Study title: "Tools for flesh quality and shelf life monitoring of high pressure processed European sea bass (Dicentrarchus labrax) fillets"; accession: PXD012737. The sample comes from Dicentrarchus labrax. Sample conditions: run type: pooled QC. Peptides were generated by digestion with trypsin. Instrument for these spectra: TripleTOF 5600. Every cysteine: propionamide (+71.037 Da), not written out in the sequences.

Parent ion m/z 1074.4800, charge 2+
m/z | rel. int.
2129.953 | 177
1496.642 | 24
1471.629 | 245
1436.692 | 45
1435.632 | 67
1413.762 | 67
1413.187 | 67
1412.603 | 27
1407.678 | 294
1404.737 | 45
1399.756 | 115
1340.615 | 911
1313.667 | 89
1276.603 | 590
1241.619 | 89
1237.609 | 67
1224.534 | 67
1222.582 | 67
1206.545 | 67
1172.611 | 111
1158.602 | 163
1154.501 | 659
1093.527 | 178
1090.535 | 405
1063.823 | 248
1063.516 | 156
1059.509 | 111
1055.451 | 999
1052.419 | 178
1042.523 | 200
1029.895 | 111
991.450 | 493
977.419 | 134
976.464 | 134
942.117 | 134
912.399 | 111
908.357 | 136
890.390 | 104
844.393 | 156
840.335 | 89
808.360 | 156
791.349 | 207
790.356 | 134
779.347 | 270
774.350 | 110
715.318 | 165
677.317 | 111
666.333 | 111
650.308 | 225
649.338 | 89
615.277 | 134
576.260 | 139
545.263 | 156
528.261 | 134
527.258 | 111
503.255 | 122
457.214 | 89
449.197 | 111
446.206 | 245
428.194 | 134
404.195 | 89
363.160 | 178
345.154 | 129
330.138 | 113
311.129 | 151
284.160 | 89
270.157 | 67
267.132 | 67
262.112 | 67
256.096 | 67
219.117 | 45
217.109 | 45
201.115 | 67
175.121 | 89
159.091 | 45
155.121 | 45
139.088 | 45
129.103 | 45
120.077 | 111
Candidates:
- FNTTVNMWVFEEM(ox)VNDR	99%
Theoretical neutral mass: 2146.9452 Da | Precursor mass error: +0.1 ppm | Explained intensity: 49% | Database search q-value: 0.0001 | Neutral mass: 2146.945 Da | Stretches of unproven order: F1-T3, T4-N6, F10-E11, E12-M13, N15-D16
Matched peaks:
- y8, 1055.45
- y10, 1340.62
- y9, 1154.50
- y10-CH4SO, 1276.60
- y8-CH4SO, 991.45
- y6, 779.35
- b4-H2O, 446.21
- y11, 1471.63
- b7-NH3, 791.35
- b3, 363.16
- b9, 1093.53
- b5-H2O, 545.26
- b7, 808.36
- b7-H2O, 790.36
- b8-NH3, 977.42
- b3-H2O, 345.15
- y4, 503.26
- b6, 677.32
- y1, 175.12
- y3, 404.20
- b10-H2O, 1222.58
- immonium W, 159.09